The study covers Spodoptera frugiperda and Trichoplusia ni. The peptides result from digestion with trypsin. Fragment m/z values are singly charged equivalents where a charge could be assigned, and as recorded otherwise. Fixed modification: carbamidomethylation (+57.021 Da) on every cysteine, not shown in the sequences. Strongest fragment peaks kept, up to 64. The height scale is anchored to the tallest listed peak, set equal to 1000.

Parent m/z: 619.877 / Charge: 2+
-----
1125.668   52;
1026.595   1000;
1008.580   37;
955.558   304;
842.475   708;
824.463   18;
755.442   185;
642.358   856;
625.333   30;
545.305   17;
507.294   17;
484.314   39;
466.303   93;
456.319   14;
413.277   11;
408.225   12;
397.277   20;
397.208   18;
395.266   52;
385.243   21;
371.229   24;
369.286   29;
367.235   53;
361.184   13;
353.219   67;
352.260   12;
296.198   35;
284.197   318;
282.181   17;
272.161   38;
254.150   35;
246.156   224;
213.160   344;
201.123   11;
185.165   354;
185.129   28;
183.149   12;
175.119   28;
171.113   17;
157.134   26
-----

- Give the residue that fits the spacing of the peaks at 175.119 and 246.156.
  The gap amounts to 71.037; the matching residue is alanine (A) at residue mass 71.037.

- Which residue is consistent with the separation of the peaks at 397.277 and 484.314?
  The gap amounts to 87.037; the matching residue is serine (S) at residue mass 87.032.

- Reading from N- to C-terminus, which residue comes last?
  Arginine, R.

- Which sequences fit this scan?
  IVALSLPLADAR 0.99

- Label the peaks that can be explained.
    157.134 internal AL-CO
  171.113 internal VA
  175.119 y1
  185.129 internal AL
  185.165 a2
  201.123 internal LS
  213.160 b2
  246.156 y2
  254.150 internal ALS-H2O
  272.161 internal ALS
  282.181 internal PLA
  284.197 b3
  361.184 y3
  369.286 a4
  371.229 internal VALS
  385.243 internal ALSL
  395.266 internal LPLA
  397.208 internal PLAD
  397.277 b4
  456.319 a5
  466.303 b5-H2O
  484.314 b5
  545.305 y5
  625.333 y6-NH3
  642.358 y6
  755.442 y7
  824.463 y8-H2O
  842.475 y8
  955.558 y9
  1008.580 y10-H2O
  1026.595 y10
  1125.668 y11